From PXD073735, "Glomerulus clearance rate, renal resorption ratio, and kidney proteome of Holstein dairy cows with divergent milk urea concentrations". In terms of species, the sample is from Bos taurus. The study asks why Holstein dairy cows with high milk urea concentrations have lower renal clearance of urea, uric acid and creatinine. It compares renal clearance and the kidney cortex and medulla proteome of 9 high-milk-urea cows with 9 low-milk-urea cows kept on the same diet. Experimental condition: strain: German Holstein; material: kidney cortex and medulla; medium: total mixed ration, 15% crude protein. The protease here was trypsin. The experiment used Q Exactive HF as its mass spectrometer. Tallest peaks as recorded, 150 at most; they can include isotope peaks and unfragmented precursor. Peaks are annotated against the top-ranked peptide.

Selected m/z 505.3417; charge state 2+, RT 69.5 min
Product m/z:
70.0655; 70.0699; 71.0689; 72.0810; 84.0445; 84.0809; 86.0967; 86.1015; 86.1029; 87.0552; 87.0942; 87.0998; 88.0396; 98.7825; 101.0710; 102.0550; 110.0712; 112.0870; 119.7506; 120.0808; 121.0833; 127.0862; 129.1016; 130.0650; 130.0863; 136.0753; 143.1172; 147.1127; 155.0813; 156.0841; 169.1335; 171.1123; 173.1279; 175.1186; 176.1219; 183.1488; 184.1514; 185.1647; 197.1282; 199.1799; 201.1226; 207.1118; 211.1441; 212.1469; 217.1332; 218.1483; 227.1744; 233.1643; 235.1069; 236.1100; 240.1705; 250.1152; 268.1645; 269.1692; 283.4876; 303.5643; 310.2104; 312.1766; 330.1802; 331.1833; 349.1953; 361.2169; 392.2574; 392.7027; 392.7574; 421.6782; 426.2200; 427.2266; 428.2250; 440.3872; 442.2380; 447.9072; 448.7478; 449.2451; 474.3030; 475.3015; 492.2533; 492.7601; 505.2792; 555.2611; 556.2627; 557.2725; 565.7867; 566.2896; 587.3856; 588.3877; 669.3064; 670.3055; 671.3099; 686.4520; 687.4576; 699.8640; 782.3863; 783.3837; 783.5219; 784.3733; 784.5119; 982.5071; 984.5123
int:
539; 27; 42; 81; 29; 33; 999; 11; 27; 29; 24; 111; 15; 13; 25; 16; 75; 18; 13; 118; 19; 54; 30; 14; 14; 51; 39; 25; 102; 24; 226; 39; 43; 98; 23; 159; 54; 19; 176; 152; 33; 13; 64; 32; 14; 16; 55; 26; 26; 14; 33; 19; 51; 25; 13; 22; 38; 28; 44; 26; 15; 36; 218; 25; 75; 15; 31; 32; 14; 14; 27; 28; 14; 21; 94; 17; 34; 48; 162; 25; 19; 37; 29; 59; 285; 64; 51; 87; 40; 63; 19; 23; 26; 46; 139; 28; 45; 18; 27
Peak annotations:
Imm-P	70.07
Imm-P M+1	71.07
Imm-V	72.08
Imm-L/I	86.10
Imm-R-17	112.09
int(PV-28)	169.13
int(LS-28)	173.13
y1	175.12
y1 M+1	176.12
int(LP-28)	183.15
int(LP-28) M+1	184.15
int(PV)	197.13
a2	199.18
int(LS)	201.12
int(LP)	211.14
b2	227.17
int(LPV)	310.21
y3	361.22
y7^2+	392.26
y7^2+ M+1	392.76
y4	474.30
y5	587.39
y5 M+1	588.39
y6	686.45
y6 M+1	687.46
Best hit: LLPVILSVR
Assignment confidence: 0.99
Modifications: none | Molecular formula: C48H88N12O11 | Theoretical neutral mass: 1008.6696 Da | Precursor error: -0.7 ppm | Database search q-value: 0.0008 | Protein: Nectin cell adhesion molecule 2 (NECTIN2, A0A3Q1MRJ9) | Observed mass: 1008.669 Da
Likely interfering peptide: LGPLFSLLNENHR (3+, m/z 503.94): b2 171.11, b3 268.16, y2 312.18, y3 426.22, y4 555.26, y5 669.31, y6 782.39, y8 982.51